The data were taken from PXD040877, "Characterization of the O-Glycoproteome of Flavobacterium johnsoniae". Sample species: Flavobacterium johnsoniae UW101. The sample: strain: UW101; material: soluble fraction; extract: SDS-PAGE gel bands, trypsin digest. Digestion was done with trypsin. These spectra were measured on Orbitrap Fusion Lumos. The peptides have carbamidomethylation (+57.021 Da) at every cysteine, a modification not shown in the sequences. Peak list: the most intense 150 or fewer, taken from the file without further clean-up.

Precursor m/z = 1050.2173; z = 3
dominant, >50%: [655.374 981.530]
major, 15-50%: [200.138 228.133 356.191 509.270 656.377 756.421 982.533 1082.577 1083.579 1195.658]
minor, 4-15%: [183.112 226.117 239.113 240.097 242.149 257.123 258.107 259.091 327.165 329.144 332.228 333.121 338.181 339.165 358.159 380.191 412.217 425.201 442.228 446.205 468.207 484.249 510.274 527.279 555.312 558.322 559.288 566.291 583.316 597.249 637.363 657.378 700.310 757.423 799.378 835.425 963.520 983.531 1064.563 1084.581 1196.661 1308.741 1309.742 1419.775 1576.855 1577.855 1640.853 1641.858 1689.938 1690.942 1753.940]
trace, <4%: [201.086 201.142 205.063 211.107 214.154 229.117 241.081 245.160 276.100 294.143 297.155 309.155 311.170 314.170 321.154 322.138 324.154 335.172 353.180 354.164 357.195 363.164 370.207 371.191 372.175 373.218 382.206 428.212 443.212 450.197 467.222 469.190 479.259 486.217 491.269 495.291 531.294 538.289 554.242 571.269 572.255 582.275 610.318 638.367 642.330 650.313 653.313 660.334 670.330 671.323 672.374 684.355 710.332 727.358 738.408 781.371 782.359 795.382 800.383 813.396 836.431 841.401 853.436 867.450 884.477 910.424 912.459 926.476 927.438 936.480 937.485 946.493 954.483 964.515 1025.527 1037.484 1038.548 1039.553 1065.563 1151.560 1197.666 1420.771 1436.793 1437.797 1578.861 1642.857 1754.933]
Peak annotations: y3 332.228, y5 558.322, y6 655.374, y7 756.421, y8 884.477, y9 981.530, y9(2+) 491.269, y10 1082.577, y11 1195.658, y12 1308.741, y13 1436.793, y15 1640.853, y16 1753.940, b2 228.133, b3 356.191, b4 484.249, b5 583.316, b7 841.401, b8 954.483, b9 1025.527, y6-H2O 637.363, y7-H2O 738.408, y8-NH3 867.450, y9-H2O 963.520, y10-H2O 1064.563, y13-NH3 1419.775, y15-CH4SO 1576.855, y16-CH4SO 1689.938, b2-NH3 211.107, b3-H2O 338.181, b3-NH3 339.165, b4-NH3 467.222, b5-NH3 566.291, b8-H2O 936.480, a2 200.138, internal AE 201.086, internal GM(ox) 205.063, internal LQ-CO 214.154, internal PQ 226.117, internal VE 229.117, internal EQ-H2O 240.097, internal EE-H2O 241.081, internal LQ 242.149, internal QQ 257.123, internal EQ 258.107, internal EE 259.091, internal M(ox)Q 276.100, internal TPQ-H2O 309.155, internal ELA 314.170, internal PPE 324.154, internal TPQ 327.165, internal AEQ 329.144, internal GM(ox)Q 333.121, internal EQI-H2O 353.180, internal EEL-H2O 354.164, internal VEE 358.159, internal LQQ 370.207, internal EQI 371.191, internal EEL 372.175, internal PEGK 412.217, internal TPPE 425.201, internal TPQT 428.212, internal LAEQ 442.228, internal EELA 443.212, internal IGM(ox)Q 446.205, internal QVEE 486.217, internal PPEGK 509.270, internal PQTPPE 650.313, a2 M+1 201.142, b3 M+1 357.195, internal PPEGK M+1 510.274, y6-H2O M+1 638.367, y6 M+1 656.377, y6 M+2 657.378, y7 M+1 757.423, b8-H2O M+1 937.485, y9 M+1 982.533, y9 M+2 983.531, y10-H2O M+1 1065.563, y10 M+1 1083.579, y10 M+2 1084.581, y11 M+1 1196.661, y11 M+2 1197.666, y12 M+1 1309.742, y13-NH3 M+1 1420.771, y13 M+1 1437.797, y15-CH4SO M+1 1577.855, y15-CH4SO M+2 1578.861, y15 M+1 1641.858, y15 M+2 1642.857, y16-CH4SO M+1 1690.942, y16 M+1 1754.933
Interpretation: NLQQVEELAEQIIGM(ox)QLITPQTPPEGKK
Conf.: secure
Precursor mass error: -5.9 ppm | Cleavages seen: 19 of 27 | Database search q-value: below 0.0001 | Protein match: Succinate--CoA ligase [ADP-forming] subunit beta (sucC, A5FHX8) | Residues the ladder does not order: N1-L2, E10-I12, G14-M15, P24-E25, G26-K28